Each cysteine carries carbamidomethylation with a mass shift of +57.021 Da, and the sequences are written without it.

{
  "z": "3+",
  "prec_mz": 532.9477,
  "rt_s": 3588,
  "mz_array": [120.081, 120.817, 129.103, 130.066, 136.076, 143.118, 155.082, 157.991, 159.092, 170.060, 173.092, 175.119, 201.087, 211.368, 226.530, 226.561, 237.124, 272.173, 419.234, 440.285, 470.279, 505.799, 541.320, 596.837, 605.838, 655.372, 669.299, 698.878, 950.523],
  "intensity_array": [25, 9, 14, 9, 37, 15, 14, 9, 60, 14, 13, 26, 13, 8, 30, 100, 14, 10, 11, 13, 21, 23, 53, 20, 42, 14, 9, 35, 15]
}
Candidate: AEWEAAGPLPRPFR
Reliability: 99%
Runners-up: none in contention
Chemical formula: C74H109N21O19
Monoisotopic mass: 1595.8209 Da
Mass error: +0.3 ppm
From protein: dihydroxy-acid dehydratase (FOMPIDRAFT_1021759, S8EMA7)
Observed mass: 1595.821 Da
Assignments: 175.119 y_1, 470.279 y_8(2+), 505.799 y_9(2+), 541.320 y_10(2+), 605.838 y_11(2+), 698.878 y_12(2+), 201.087 b_2, 655.372 y_5-NH3, 596.837 y_11-H2O(2+), 173.092 a_2, 155.082 internal GP, 120.081 immonium F, 159.092 immonium W

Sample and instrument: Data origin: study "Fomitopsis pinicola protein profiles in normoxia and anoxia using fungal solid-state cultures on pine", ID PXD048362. The specimen is from Fomitopsis pinicola. The protein sample was treated with trypsin for digestion. The spectra were recorded on Orbitrap Exploris 480.